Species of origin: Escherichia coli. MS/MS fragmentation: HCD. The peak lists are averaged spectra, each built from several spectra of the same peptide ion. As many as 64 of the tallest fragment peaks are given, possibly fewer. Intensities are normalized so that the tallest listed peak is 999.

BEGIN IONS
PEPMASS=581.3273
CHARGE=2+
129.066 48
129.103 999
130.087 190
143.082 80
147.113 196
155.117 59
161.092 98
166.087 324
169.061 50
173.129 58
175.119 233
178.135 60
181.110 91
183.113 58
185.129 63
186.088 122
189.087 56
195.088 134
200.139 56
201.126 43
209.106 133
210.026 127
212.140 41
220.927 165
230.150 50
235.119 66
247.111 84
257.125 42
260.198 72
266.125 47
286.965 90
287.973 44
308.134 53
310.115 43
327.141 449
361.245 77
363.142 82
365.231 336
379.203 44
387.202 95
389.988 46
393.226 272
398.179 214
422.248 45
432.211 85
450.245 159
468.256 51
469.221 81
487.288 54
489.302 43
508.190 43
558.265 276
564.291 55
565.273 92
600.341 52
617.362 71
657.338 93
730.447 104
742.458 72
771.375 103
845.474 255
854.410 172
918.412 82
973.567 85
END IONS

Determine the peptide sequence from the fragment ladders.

Precursor (2+) at m/z 581.3273: neutral mass 1160.640 Da.

y ions read from the C-terminal end; the starting point is water plus a proton (19.018):
y1 147.113: +128.095 = K
y2 260.198: +113.085 = L/I
y3 361.245: +101.047 = T
y4 489.302: +128.057 = Q
y5 617.362: +128.060 = Q
y6 730.447: +113.085 = L/I
y7 845.474: +115.027 = D
y8 973.567: +128.093 = K
Spacing between the final y ion and MH+: 188.08 = maybe G + M, or S + T; order not shown

Here is the b series, read from the N-terminus and starting from a proton (1.007):
b2 189.087: +188.080 = maybe G + M, or S + T; order not shown
b4 432.211: +243.124 = maybe D + K, or R + S; order not shown

These singly charged ions give only part of the sequence: [gap 188.080]KDLQQTLK. Mass does not tell L from I, so L stands for either.

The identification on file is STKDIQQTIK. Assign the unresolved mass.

- ST: calculated 188.080, observed 188.080
Total: 1160.640 Da calculated, 1160.640 Da from the precursor.

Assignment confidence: 0.99
Peaks accounted for:
| m/z | ion |
|---|---|
| 129.103 | y1-H2O |
| 845.474 | y7 |
| 147.113 | y1 |
| 130.087 | y1-NH3 |
| 730.447 | y6 |
| 161.092 | a2 |
| 973.567 | y8 |
| 432.211 | b4 |
| 361.245 | y3 |
| 260.198 | y2 |
| 617.362 | y5 |
| 189.087 | b2 |
| 487.288 | y8²⁺ |
| 600.341 | y5-NH3 |
| 489.302 | y4 |